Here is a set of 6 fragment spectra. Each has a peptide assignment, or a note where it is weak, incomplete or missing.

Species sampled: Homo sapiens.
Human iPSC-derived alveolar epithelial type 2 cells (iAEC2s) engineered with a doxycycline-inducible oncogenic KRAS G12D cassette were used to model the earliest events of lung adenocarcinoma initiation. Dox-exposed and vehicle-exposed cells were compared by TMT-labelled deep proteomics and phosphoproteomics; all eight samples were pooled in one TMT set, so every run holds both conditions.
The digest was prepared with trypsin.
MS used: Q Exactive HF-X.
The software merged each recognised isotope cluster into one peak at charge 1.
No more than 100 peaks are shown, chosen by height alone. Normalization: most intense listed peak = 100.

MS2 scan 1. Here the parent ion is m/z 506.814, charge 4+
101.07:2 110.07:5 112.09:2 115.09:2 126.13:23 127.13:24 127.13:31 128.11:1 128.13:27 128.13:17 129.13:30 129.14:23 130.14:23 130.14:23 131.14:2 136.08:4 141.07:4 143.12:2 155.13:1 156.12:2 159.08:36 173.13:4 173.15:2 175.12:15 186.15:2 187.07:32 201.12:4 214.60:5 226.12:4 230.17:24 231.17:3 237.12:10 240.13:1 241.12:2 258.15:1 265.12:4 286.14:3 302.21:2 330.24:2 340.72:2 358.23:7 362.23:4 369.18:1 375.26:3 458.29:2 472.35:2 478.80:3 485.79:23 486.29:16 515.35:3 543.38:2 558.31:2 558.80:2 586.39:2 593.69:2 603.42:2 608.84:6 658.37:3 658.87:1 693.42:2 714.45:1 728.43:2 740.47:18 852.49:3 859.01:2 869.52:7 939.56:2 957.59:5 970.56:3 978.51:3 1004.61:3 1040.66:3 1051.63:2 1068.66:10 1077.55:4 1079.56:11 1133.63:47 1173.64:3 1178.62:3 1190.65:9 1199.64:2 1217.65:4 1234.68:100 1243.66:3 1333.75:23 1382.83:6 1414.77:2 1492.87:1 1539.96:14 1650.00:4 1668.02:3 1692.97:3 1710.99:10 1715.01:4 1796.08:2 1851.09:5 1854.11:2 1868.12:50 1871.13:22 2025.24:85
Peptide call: [TMT6plex]-QQPQK[TMT6plex]PQAQK[TMT6plex]R
Confidence in the match: weak
Other possibilities: [TMT6plex]-QQPQK[TMT6plex]PQQAK[TMT6plex]R, very weak
Peak identities under the best match: 101.07 = Imm-Q | 112.09 = Imm-R-NH3 | 126.13 = reporter | 127.13 = reporter | 127.13 = reporter | 128.13 = reporter | 128.13 = reporter | 129.13 = reporter | 129.14 = reporter | 130.14 = reporter | 130.14 = reporter | 131.14 = reporter | 175.12 = y1 | 230.17 = intact tag | 231.17 = intact tag 13C | 330.24 = a1 | 358.23 = b1 | 458.29 = a2 | 478.80 = y6++ | 515.35 = y2-NH3 | 714.45 = y4-NH3 | 939.56 = y6-NH3 | 1040.66 = a5 | 1051.63 = b5-NH3 | 1068.66 = b5 | 1492.87 = b9 | 1650.00 = y10-NH3

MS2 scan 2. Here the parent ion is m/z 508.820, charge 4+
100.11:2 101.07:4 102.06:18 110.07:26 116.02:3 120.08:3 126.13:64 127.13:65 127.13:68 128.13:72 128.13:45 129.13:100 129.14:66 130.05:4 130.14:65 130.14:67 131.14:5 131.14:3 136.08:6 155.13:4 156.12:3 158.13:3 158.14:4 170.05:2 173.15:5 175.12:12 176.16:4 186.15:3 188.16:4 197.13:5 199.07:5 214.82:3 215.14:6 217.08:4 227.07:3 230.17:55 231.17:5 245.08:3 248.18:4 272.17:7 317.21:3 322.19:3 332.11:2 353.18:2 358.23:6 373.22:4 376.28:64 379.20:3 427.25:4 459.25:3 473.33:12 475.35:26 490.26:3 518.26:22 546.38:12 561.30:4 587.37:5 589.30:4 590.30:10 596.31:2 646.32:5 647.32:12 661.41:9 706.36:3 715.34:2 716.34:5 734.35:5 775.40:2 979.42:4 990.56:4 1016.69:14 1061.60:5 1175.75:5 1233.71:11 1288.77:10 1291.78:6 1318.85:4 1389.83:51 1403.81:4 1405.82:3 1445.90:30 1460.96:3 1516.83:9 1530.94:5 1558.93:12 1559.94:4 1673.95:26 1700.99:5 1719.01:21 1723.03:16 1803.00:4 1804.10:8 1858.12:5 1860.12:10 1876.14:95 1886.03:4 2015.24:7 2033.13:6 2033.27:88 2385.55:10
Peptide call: [TMT6plex]-SGK[TMT6plex]K[TMT6plex]LEDNPK[TMT6plex]
Confidence in the match: strong
Species: Homo sapiens
Peak identities: 102.06 = Imm-E | 126.13 = reporter | 127.13 = reporter | 127.13 = reporter | 128.13 = reporter | 128.13 = reporter | 129.13 = reporter | 129.14 = reporter | 130.14 = reporter | 130.14 = reporter | 131.14 = reporter | 131.14 = reporter | 230.17 = intact tag | 231.17 = intact tag 13C | 317.21 = b1 | 376.28 = y1 | 473.33 = y2 | 587.37 = y3 | 1445.90 = b7

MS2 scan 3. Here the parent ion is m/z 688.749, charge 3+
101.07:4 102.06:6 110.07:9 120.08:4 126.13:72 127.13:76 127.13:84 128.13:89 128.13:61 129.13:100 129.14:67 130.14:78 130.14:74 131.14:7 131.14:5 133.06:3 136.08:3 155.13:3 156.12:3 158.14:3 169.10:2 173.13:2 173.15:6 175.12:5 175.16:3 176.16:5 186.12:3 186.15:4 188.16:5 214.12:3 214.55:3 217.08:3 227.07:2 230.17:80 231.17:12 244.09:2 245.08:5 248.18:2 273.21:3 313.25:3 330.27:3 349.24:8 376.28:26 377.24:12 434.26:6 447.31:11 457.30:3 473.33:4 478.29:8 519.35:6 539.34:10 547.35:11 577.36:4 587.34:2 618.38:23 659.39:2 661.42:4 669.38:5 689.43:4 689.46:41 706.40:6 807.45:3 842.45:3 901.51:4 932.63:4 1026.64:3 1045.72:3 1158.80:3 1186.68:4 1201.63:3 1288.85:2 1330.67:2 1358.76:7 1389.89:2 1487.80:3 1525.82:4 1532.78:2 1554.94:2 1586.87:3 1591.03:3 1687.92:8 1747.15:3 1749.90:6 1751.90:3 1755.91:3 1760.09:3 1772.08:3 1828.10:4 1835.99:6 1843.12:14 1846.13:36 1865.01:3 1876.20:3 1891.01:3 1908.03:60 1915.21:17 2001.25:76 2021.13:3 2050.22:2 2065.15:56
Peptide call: [Acetyl]-M[Oxidation]EK[TMT6plex]TELIQK[TMT6plex]AK[TMT6plex]
Confidence in the match: strong
Species: Homo sapiens
Peak identities: 101.07 = Imm-Q | 102.06 = Imm-E | 126.13 = reporter | 127.13 = reporter | 127.13 = reporter | 128.13 = reporter | 128.13 = reporter | 129.13 = reporter | 129.14 = reporter | 130.14 = reporter | 130.14 = reporter | 131.14 = reporter | 131.14 = reporter | 230.17 = intact tag | 231.17 = intact tag 13C | 376.28 = y1 | 447.31 = y2 | 842.45 = b5-CH4SO | 932.63 = y4 | 1045.72 = y5 | 1158.80 = y6

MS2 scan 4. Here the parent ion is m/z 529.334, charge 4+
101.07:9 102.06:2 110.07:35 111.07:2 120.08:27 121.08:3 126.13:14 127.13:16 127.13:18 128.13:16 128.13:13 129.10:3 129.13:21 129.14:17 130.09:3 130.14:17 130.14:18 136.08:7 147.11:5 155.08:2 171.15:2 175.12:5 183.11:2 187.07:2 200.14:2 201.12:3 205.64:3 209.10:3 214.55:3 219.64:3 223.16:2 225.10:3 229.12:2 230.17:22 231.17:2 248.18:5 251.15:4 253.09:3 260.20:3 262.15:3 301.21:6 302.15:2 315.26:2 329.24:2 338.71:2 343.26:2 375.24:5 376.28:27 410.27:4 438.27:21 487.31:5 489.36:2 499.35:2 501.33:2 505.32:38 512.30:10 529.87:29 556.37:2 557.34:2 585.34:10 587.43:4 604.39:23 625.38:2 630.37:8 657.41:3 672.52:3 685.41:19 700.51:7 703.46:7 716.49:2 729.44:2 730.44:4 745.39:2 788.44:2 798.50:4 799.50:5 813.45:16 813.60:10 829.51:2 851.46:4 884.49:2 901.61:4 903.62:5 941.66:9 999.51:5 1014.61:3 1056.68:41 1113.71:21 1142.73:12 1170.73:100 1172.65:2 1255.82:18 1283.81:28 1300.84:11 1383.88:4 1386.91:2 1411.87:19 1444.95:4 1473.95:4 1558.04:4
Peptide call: [TMT6plex]-K[TMT6plex]ILQDGGLQVVEK[TMT6plex]
Confidence in the match: very strong
Species: Homo sapiens
Peak identities: 101.07 = Imm-Q | 102.06 = Imm-E | 126.13 = reporter | 127.13 = reporter | 127.13 = reporter | 128.13 = reporter | 128.13 = reporter | 129.13 = reporter | 129.14 = reporter | 130.14 = reporter | 130.14 = reporter | 201.12 = internal-VE-CO | 229.12 = internal-VE | 230.17 = intact tag | 231.17 = intact tag 13C | 376.28 = y1 | 487.31 = y2-H2O | 505.32 = y2 | 587.43 = b1 | 604.39 = y3 | 672.52 = a2 | 700.51 = b2 | 703.46 = y4 | 813.60 = b3 | 941.66 = b4 | 1056.68 = b5 | 1113.71 = b6 | 1142.73 = a7 | 1170.73 = b7 | 1255.82 = a8 | 1283.81 = b8 | 1383.88 = a9 | 1411.87 = b9

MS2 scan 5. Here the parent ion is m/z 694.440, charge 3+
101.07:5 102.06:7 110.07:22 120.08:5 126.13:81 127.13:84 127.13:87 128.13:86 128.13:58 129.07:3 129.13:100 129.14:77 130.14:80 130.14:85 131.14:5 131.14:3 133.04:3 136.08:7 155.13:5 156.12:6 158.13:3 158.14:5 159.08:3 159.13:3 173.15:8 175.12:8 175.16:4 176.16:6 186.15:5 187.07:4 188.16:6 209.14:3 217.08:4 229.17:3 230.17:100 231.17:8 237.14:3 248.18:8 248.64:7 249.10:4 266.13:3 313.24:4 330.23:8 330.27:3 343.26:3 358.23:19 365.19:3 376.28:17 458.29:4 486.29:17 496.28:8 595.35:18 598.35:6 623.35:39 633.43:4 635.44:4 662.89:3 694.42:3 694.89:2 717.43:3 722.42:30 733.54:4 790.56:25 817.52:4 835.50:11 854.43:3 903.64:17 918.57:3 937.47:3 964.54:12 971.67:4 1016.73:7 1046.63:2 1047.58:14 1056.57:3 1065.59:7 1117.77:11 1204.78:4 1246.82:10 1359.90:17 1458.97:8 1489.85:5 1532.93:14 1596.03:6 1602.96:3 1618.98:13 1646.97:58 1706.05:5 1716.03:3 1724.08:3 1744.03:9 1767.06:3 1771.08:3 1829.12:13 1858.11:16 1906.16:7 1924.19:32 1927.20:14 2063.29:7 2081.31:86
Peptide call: [TMT6plex]-QQHVIETLIGK[TMT6plex]K[TMT6plex]
Confidence in the match: very strong
Species: Homo sapiens
Peak identities: 101.07 = Imm-Q | 102.06 = Imm-E | 110.07 = Imm-H | 126.13 = reporter | 127.13 = reporter | 127.13 = reporter | 128.13 = reporter | 128.13 = reporter | 129.13 = reporter | 129.14 = reporter | 130.14 = reporter | 130.14 = reporter | 131.14 = reporter | 131.14 = reporter | 230.17 = intact tag | 231.17 = intact tag 13C | 330.23 = a1 | 358.23 = b1 | 365.19 = internal-QHV | 376.28 = y1 | 458.29 = a2 | 486.29 = b2 | 595.35 = a3 | 623.35 = b3 | 694.42 = a4 | 722.42 = b4 | 733.54 = y2 | 790.56 = y3 | 835.50 = b5 | 903.64 = y4 | 964.54 = b6 | 1016.73 = y5 | 1047.58 = b7-H2O | 1065.59 = b7 | 1117.77 = y6 | 1246.82 = y7 | 1359.90 = y8 | 1458.97 = y9 | 1596.03 = y10 | 1706.05 = b11 | 1724.08 = y11 | 2081.31 = precursor

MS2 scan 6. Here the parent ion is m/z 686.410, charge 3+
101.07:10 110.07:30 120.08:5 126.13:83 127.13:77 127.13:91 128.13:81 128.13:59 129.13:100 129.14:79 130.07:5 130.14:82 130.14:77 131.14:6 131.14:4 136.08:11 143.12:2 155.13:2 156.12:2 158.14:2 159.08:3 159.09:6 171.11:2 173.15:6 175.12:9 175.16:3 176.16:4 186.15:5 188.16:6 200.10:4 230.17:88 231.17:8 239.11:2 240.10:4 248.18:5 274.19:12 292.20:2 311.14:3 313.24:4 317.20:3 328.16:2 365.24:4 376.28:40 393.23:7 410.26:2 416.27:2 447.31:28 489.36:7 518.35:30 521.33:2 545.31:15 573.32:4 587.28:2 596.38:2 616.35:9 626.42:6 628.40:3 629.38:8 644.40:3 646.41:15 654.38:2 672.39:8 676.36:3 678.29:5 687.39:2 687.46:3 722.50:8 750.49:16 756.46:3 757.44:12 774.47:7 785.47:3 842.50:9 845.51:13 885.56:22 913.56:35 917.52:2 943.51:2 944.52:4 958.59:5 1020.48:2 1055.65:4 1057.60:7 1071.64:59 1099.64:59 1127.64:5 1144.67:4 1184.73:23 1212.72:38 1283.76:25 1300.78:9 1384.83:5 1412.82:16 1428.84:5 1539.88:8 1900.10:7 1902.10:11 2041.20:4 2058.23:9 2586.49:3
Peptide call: [TMT6plex]-YK[TMT6plex]YWLAQQAAK[TMT6plex]
Confidence in the match: very strong
Species: Homo sapiens
Peak identities: 101.07 = Imm-Q | 126.13 = reporter | 127.13 = reporter | 127.13 = reporter | 128.13 = reporter | 128.13 = reporter | 129.13 = reporter | 129.14 = reporter | 130.14 = reporter | 130.14 = reporter | 131.14 = reporter | 131.14 = reporter | 136.08 = Imm-Y | 159.09 = Imm-W | 200.10 = internal-AQ | 230.17 = intact tag | 231.17 = intact tag 13C | 328.16 = internal-AQQ | 365.24 = a1 | 376.28 = y1 | 393.23 = b1 | 447.31 = y2 | 518.35 = y3 | 521.33 = internal-K[TMT6plex]Y | 628.40 = y4-H2O | 629.38 = y4-NH3 | 646.41 = y4 | 722.50 = a2 | 750.49 = b2 | 757.44 = y5-NH3 | 774.47 = y5 | 845.51 = y6 | 885.56 = a3 | 913.56 = b3 | 958.59 = y7 | 1071.64 = a4 | 1099.64 = b4 | 1127.64 = y8-NH3 | 1144.67 = y8 | 1184.73 = a5 | 1212.72 = b5 | 1283.76 = b6 | 1539.88 = b8